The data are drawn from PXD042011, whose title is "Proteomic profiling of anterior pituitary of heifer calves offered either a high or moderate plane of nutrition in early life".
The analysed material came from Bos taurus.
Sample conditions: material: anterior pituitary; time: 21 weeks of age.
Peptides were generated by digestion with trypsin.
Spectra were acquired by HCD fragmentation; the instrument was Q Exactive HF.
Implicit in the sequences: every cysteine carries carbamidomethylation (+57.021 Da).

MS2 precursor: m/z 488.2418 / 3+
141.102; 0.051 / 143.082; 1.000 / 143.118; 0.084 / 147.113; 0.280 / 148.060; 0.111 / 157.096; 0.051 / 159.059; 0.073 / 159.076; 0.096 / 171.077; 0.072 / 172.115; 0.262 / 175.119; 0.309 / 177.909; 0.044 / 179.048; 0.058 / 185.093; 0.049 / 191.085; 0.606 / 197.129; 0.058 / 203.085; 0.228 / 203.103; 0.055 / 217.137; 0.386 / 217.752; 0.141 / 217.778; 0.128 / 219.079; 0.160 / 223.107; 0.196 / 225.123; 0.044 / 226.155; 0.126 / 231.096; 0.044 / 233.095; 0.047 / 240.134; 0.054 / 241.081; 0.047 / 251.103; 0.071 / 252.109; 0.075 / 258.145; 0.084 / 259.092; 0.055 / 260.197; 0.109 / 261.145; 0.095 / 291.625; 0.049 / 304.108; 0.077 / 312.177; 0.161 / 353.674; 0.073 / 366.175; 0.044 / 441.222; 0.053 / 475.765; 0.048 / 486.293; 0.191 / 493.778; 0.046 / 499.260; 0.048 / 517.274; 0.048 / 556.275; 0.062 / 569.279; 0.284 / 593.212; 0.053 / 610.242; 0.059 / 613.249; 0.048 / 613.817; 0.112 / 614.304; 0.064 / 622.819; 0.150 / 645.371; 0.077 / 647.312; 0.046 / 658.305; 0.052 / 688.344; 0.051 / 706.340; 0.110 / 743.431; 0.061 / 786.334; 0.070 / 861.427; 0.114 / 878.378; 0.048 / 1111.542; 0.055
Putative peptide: SMEEDKEKPKLE (99%)
PTMs: none | Formula: C61H103N15O24S | Precursor error: +1.0 ppm | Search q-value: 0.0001 | Order not fixed by the main ion series: D5-K6, E7-K8, P9-K10
Fragment annotation: y1 = 148.060; a2 = 191.085; b2 = 219.079; y2 = 261.145; y4 = 486.293; y8^2 = 493.778; y10-18^2 = 613.817; y10-17^2 = 614.304; y10^2 = 622.819; y11^2 = 688.344; y6 = 743.431